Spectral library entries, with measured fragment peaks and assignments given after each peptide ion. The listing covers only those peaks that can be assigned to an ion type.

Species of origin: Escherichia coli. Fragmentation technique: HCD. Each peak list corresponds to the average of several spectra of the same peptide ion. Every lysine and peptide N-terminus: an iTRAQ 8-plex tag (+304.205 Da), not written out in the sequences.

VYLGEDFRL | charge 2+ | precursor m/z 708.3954
-----
m/z=102.056 rel=0.08 ion=immonium E
m/z=136.077 rel=0.30 ion=immonium Y
m/z=271.178 rel=0.12 ion=y2-NH3
m/z=305.212 rel=0.24 ion=tag ion
m/z=376.286 rel=0.18 ion=a1
m/z=404.281 rel=0.69 ion=b1
m/z=435.275 rel=1.00 ion=y3
m/z=550.300 rel=0.08 ion=y4
m/z=567.346 rel=0.24 ion=b2
m/z=736.370 rel=0.16 ion=y6
m/z=849.452 rel=0.13 ion=y7
m/z=981.525 rel=0.21 ion=b6
m/z=1012.521 rel=0.31 ion=y8
-----
Conf.: almost certain

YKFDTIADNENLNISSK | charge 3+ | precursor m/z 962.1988
-----
m/z=136.076 rel=0.09 ion=immonium Y
m/z=305.211 rel=0.75 ion=tag ion
m/z=450.791 rel=0.11 ion=b2++
m/z=451.318 rel=0.92 ion=y1
m/z=468.275 rel=0.26 ion=b1
m/z=538.349 rel=0.40 ion=y2
m/z=581.839 rel=0.94 ion=b4++
m/z=625.380 rel=1.00 ion=y3
m/z=632.361 rel=0.33 ion=b5++
m/z=688.903 rel=0.40 ion=b6++
m/z=738.464 rel=0.23 ion=y4
m/z=781.936 rel=0.48 ion=b8++
m/z=852.502 rel=0.42 ion=y5
m/z=903.470 rel=0.32 ion=b10++
m/z=960.506 rel=0.60 ion=b11++
-----
Conf.: almost certain

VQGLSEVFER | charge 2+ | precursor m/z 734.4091
-----
m/z=101.072 rel=0.12 ion=immonium Q
m/z=102.056 rel=0.17 ion=immonium E
m/z=158.092 rel=0.13 ion=y1-NH3
m/z=175.120 rel=1.00 ion=y1
m/z=305.210 rel=0.40 ion=tag ion
m/z=376.288 rel=0.20 ion=a1
m/z=404.280 rel=0.84 ion=b1
m/z=434.205 rel=0.11 ion=y3-NH3
m/z=451.233 rel=0.11 ion=y3
m/z=532.345 rel=0.21 ion=b2
m/z=550.302 rel=0.22 ion=y4
m/z=589.361 rel=0.10 ion=b3
m/z=766.376 rel=0.20 ion=y6
m/z=879.460 rel=0.08 ion=y7
m/z=918.521 rel=0.17 ion=b6
m/z=936.483 rel=0.39 ion=y8
m/z=1017.589 rel=0.09 ion=b7
m/z=1046.526 rel=0.11 ion=y9-H2O
m/z=1047.521 rel=0.27 ion=y9-NH3
m/z=1064.544 rel=0.61 ion=y9
-----
Conf.: almost certain